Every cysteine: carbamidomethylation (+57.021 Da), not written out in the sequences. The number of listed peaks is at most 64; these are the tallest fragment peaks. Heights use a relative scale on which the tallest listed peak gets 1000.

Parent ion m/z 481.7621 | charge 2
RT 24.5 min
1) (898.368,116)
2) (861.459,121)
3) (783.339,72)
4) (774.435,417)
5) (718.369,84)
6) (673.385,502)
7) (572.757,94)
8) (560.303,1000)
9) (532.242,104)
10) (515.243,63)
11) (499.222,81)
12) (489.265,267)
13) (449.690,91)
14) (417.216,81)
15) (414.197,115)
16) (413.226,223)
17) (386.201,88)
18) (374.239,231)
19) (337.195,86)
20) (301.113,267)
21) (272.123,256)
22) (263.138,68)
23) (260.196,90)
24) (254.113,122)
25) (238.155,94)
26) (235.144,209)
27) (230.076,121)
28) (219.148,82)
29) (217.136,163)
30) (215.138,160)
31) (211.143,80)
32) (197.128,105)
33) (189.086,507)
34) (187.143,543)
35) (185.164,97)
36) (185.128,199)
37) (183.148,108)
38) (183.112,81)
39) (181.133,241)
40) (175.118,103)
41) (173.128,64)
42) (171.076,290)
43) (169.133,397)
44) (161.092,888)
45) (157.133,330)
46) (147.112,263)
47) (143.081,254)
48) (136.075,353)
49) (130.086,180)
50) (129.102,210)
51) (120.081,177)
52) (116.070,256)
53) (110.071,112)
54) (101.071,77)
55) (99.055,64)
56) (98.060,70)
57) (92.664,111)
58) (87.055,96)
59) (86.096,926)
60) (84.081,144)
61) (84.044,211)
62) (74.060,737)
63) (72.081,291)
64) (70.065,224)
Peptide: TSTLADNIK
Confidence: 99%
Mods: none
Formula: C40H71N11O16
Precursor mass error: +1.7 ppm
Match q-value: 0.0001
Protein's organism: Homo sapiens
Fragment annotation: 147.112 is y1 | 260.196 is y2 | 374.239 is y3 | 489.265 is y4 | 560.303 is y5 | 673.385 is y6 | 337.195 is y6^2+ | 774.435 is y7 | 861.459 is y8 | 189.086 is b2 | 129.102 is y1-18 | 130.086 is y1-17 | 171.076 is b2-18 | 272.123 is b3-18 | 74.060 is a1 | 161.092 is a2 | 157.133 is internal-LA-28 | 185.128 is internal-LA | 187.143 is internal-TL-28 | 197.128 is internal-TL-18 | 215.138 is internal-TL | 230.076 is internal-DN | 301.113 is internal-ADN | 414.197 is internal-LADN | 84.081 is immonium K-17 | 86.096 is immonium L/I | 87.055 is immonium N

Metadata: organism=Homo sapiens. Experimental condition: material: saliva. The proteins underwent trypsin digestion. How were the spectra acquired? On Q Exactive, using HCD.